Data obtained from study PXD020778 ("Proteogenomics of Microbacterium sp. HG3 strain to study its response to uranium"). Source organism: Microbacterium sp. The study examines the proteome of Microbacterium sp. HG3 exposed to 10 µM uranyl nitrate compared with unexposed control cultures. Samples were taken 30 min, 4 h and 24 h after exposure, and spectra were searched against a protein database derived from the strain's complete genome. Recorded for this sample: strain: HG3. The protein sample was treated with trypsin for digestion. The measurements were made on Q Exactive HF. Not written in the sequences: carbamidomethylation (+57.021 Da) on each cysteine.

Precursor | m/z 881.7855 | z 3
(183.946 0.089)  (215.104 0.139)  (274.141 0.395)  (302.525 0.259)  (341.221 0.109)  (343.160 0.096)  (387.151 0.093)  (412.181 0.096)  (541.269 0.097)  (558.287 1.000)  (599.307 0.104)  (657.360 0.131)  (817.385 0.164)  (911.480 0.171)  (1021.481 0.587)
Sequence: LNDLVEQVLGDVDVIGFCVPANEK (prob. 90%)
Modified residues: only the fixed ones | Elemental formula: C116H187N29O39S | Precursor mass error: +3.2 ppm | Explained intensity: 70% | Bond coverage: 6 of 23 | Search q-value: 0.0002 | Precursor neutral mass: 2642.335 Da | Stretches of unproven order: L1-D3, L4-V8, L9-I15, G16-F17, P20-K24
Peaks accounted for: 215.104 (int DV), 343.160 (b3), 387.151 (int GDVD), 412.181 (int PANE), 558.287 (y5), 657.360 (y6), 817.385 (y7), 911.480 (b8), 1021.481 (y9)